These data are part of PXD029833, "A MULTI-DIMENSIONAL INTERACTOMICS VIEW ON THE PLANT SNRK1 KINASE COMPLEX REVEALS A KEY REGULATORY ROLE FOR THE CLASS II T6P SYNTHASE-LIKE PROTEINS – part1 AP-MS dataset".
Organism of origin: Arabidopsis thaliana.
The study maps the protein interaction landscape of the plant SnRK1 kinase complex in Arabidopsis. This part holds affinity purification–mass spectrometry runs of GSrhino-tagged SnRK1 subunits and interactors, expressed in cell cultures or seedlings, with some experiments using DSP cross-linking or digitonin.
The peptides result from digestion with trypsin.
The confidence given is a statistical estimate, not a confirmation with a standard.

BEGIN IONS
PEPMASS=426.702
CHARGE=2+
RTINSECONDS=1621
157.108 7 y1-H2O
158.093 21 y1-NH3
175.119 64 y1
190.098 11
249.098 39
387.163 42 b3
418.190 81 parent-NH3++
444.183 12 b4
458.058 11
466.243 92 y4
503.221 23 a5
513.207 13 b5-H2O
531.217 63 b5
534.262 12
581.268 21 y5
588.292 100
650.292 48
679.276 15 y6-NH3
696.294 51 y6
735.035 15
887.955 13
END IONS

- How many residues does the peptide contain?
  The peptide has 7 residues.

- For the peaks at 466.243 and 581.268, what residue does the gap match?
  Gap of 115.025 observed, consistent with residue mass 115.027 for aspartate (D).

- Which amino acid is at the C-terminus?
  Arginine, symbol R.

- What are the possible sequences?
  {"RDDGSFR": "99%"}